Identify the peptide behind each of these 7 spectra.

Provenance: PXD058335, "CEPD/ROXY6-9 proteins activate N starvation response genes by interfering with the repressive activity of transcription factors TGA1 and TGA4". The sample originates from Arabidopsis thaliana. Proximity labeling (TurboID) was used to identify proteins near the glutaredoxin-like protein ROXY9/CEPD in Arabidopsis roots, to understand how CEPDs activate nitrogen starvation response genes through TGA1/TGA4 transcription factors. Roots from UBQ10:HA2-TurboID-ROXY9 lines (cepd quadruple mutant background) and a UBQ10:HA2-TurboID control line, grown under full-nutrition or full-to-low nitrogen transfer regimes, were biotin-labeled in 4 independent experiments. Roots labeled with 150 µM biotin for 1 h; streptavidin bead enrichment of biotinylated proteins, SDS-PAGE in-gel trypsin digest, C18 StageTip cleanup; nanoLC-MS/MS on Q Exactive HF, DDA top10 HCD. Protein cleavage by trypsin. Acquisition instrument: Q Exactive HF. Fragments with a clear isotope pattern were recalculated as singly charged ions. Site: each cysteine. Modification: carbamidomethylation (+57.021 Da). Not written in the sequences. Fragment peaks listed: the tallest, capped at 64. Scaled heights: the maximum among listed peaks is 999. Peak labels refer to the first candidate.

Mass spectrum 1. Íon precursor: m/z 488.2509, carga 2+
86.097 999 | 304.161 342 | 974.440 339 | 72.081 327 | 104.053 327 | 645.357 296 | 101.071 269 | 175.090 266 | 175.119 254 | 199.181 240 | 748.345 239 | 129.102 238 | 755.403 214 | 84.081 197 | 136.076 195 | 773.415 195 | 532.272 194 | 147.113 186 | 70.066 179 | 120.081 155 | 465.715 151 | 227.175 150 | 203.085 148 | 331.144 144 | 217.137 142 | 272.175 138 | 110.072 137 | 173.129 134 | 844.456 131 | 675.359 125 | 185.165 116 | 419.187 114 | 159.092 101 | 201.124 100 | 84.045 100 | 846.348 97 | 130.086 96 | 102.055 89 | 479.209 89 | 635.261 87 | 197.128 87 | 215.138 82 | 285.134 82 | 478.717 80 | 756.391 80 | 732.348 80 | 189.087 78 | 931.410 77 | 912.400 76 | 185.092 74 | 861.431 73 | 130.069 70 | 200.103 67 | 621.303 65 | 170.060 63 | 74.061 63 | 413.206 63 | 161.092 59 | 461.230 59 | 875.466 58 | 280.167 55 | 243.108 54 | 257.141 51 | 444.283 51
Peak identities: 175.119 -> y1+ +R, 304.161 -> y2+ +E, 419.187 -> y3+ +D, 532.272 -> y4+ +L, 645.357 -> y5+ +L, 773.415 -> y6+ +Q, 844.456 -> y7+ +A, 203.085 -> b2+ +MA, 331.144 -> b3+ +Q, 755.403 -> y6-H2O+, 756.391 -> y6-NH3+, 175.090 -> a2+, 84.045 -> E-H2O immonium, 86.097 -> L/I immonium, 101.071 -> Q immonium, 102.055 -> E immonium, 104.053 -> M immonium
Candidate: MAQLLDER
Estimated probability: 99%
Bonds covered: 7 of 7; Measured neutral mass: 974.487 Da

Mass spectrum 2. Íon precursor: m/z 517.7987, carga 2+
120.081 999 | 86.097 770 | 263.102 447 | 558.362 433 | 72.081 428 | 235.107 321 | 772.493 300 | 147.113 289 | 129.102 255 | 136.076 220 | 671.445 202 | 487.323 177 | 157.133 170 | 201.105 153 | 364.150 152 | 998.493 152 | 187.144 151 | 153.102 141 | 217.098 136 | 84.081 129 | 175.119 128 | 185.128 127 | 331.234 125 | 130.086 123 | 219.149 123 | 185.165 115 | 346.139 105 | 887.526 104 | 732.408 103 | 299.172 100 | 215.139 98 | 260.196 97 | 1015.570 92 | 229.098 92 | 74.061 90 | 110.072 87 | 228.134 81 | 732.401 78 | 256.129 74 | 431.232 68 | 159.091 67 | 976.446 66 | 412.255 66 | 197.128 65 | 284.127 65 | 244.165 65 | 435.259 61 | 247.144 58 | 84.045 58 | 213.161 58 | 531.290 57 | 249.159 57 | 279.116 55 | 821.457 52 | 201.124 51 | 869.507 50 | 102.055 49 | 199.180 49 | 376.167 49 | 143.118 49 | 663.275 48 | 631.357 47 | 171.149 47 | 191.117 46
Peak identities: 147.113 -> y1+ +K, 260.196 -> y2+ +I, 331.234 -> y3+ +A, 487.323 -> y5+ +GV, 244.165 -> y5++, 558.362 -> y6+ +A, 671.445 -> y7+ +L, 772.493 -> y8+ +T, 887.526 -> y9+ +D, 263.102 -> b2+ +FD, 364.150 -> b3+ +T, 129.102 -> y1-H2O+, 130.086 -> y1-NH3+, 869.507 -> y9-H2O+, 435.259 -> y9-H2O++, 346.139 -> b3-H2O+, 235.107 -> a2+, 157.133 -> int(LA-CO), 185.128 -> int(LA), 187.144 -> int(TL-CO), 197.128 -> int(TL-H2O), 215.139 -> int(TL), 228.134 -> int(AGV), 299.172 -> int(AGVA), 72.081 -> V immonium, 74.061 -> T immonium, 84.081 -> K-NH3 immonium, 86.097 -> L/I immonium, 120.081 -> F immonium
Candidate: FDTLAGVAIK
Estimated probability: 99%
Bonds covered: 8 of 9; Measured neutral mass: 1033.583 Da

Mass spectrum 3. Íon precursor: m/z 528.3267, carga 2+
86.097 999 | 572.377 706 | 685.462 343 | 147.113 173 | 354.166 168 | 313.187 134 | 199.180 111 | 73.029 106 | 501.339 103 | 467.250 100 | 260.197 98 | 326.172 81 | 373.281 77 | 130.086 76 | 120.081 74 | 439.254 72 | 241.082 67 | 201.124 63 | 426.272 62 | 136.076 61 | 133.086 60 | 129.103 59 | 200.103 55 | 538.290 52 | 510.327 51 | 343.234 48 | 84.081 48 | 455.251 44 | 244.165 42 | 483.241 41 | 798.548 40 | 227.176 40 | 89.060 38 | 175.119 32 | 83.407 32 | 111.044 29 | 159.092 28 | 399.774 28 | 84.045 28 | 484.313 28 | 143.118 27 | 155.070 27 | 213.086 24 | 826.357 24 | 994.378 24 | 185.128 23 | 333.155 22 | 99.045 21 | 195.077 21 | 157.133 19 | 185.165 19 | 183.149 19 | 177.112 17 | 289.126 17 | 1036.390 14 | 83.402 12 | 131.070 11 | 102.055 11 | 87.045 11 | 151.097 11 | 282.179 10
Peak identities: 147.113 -> y1+ +K, 260.197 -> y2+ +I, 373.281 -> y3+ +I, 501.339 -> y4+ +Q, 572.377 -> y5+ +A, 685.462 -> y6+ +I, 343.234 -> y6++, 798.548 -> y7+ +I, 399.774 -> y7++, 129.103 -> y1-H2O+, 130.086 -> y1-NH3+, 484.313 -> y4-NH3+, 241.082 -> b2-NH3+, 354.166 -> b3-NH3+, 467.250 -> b4-NH3+, 538.290 -> b5-NH3+, 157.133 -> int(IA-CO), 185.128 -> int(IA), 199.180 -> int(II-CO), 200.103 -> int(AQ), 227.176 -> int(II), 313.187 -> int(IAQ), 426.272 -> int(IIAQ), 84.045 -> E-H2O immonium, 84.081 -> K-NH3 immonium, 86.097 -> L/I immonium, 102.055 -> E immonium
Candidate: QEIIAQIIK
Estimated probability: 99%
Bonds covered: 7 of 8; Measured neutral mass: 1054.639 Da

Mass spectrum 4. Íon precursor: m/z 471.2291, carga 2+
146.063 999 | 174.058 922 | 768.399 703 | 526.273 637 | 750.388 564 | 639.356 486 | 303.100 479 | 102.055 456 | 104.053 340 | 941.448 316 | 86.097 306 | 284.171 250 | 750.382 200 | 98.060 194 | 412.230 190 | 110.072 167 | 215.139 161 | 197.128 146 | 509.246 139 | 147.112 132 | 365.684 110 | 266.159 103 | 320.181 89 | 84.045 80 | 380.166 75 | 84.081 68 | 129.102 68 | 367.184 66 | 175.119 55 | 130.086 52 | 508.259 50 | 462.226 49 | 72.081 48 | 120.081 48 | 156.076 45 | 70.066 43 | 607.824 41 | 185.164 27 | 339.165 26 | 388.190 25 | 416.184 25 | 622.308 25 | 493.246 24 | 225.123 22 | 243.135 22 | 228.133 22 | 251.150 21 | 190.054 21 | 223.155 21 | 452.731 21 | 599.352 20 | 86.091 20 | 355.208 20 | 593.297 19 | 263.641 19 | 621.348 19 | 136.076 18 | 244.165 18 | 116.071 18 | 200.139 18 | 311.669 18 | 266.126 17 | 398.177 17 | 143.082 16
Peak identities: 147.112 -> y1+ +K, 284.171 -> y2+ +H, 355.208 -> y3+ +A, 412.230 -> y4+ +G, 526.273 -> y5+ +N, 263.641 -> y5++, 639.356 -> y6+ +I, 320.181 -> y6++, 768.399 -> y7+ +E, 174.058 -> b1+ +[Acetyl]-M, 303.100 -> b2+ +E, 416.184 -> b3+ +I, 398.177 -> b7++, 129.102 -> y1-H2O+, 130.086 -> y1-NH3+, 266.159 -> y2-H2O+, 509.246 -> y5-NH3+, 311.669 -> y6-NH3++, 750.388 -> y7-H2O+, 146.063 -> a1+, 388.190 -> a3+, 462.226 -> p-H2O++, 941.448 -> p+, 200.139 -> int(IN-CO), 215.139 -> int(EI-CO), 225.123 -> int(EI-H2O), 228.133 -> int(IN), 243.135 -> int(EI), 266.126 -> int(GAH), 380.166 -> int(NGAH), 84.045 -> E-H2O immonium, 84.081 -> K-NH3 immonium, 86.097 -> L/I immonium, 102.055 -> E immonium, 104.053 -> M immonium, 110.072 -> H immonium
Candidate: [Acetyl]-MEINGAHK
Estimated probability: 99%
Bonds covered: 7 of 7; Measured neutral mass: 940.444 Da

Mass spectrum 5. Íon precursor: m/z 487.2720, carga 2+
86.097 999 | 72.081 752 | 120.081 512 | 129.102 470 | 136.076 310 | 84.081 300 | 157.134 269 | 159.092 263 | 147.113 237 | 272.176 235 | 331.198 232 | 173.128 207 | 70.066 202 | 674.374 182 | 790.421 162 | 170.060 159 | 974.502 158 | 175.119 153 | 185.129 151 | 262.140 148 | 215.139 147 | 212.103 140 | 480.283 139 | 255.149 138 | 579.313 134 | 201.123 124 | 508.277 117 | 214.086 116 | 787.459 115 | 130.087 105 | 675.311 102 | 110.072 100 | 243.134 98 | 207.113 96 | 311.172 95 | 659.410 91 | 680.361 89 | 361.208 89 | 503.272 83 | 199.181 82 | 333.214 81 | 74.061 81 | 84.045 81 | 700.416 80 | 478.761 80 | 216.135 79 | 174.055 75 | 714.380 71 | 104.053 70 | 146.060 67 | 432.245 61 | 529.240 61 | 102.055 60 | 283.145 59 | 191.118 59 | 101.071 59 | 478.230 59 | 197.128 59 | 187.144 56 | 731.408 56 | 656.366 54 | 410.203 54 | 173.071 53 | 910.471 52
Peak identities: 147.113 -> y1+ +K, 331.198 -> y3+ +PS, 432.245 -> y4+ +T, 674.374 -> y6+ +EL, 787.459 -> y7+ +L, 129.102 -> y1-H2O+, 130.087 -> y1-NH3+, 216.135 -> y2-H2O+, 656.366 -> y6-H2O+, 272.176 -> a2+, 478.761 -> p-NH3++, 70.066 -> P immonium, 74.061 -> T immonium, 84.045 -> E-H2O immonium, 84.081 -> K-NH3 immonium, 86.097 -> L/I immonium, 102.055 -> E immonium, 159.092 -> W immonium
Candidate: WLELTPSK
Estimated probability: 99%
Bonds covered: 5 of 7; Measured neutral mass: 972.529 Da

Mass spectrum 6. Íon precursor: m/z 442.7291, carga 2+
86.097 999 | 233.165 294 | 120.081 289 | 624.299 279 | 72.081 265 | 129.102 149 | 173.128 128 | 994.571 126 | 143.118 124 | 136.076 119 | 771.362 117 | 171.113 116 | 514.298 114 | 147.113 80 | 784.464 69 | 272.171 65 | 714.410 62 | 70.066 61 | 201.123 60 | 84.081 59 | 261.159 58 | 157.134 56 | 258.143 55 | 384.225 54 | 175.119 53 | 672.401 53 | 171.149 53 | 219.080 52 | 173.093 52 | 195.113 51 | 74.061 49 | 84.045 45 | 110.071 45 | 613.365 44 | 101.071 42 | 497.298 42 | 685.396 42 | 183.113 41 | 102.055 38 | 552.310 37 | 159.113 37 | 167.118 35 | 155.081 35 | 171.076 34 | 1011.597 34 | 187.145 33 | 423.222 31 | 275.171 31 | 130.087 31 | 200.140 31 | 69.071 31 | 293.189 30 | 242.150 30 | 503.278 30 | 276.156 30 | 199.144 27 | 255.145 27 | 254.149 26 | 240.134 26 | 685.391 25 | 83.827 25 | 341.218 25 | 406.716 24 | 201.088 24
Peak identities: 147.113 -> y1+ +K, 276.156 -> y2+ +E, 423.222 -> y3+ +F, 624.299 -> y6+ +GGS, 771.362 -> y7+ +F, 261.159 -> b2+ +IF, 129.102 -> y1-H2O+, 130.087 -> y1-NH3+, 258.143 -> y2-H2O+, 233.165 -> a2+, 84.045 -> E-H2O immonium, 84.081 -> K-NH3 immonium, 86.097 -> L/I immonium, 102.055 -> E immonium, 120.081 -> F immonium
Candidate: IFGGSFEK
Estimated probability: 95%
Bonds covered: 5 of 7; Measured neutral mass: 883.444 Da

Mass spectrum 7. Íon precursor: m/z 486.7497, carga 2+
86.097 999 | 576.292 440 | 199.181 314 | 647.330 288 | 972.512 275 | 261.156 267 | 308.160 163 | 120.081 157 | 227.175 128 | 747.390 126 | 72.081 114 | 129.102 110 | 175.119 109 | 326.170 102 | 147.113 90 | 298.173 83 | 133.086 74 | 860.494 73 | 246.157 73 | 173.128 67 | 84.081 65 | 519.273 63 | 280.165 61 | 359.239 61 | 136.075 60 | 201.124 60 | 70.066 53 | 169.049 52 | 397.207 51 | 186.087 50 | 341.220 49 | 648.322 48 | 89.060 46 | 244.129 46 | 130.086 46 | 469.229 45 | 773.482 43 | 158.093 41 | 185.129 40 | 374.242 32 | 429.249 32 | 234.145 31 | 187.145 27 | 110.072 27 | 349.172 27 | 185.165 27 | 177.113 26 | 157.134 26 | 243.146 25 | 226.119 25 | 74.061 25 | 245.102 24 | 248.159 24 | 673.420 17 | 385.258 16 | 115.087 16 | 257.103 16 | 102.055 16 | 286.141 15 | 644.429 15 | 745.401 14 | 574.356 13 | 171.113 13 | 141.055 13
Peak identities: 175.119 -> y1+ +R, 246.157 -> y2+ +A, 359.239 -> y3+ +L, 519.273 -> y4+ +C, 576.292 -> y5+ +G, 647.330 -> y6+ +A, 326.170 -> b3+ +[Gln->pyro-Glu]-QTI, 397.207 -> b4+ +A, 158.093 -> y1-NH3+, 308.160 -> b3-H2O+, 298.173 -> a3+, 157.134 -> int(IA-CO), 185.129 -> int(IA), 74.061 -> T immonium, 86.097 -> L/I immonium
Candidate: [Gln->pyro-Glu]-QTIAGCLAR
Estimated probability: 99%
Bonds covered: 6 of 8; Measured neutral mass: 971.485 Da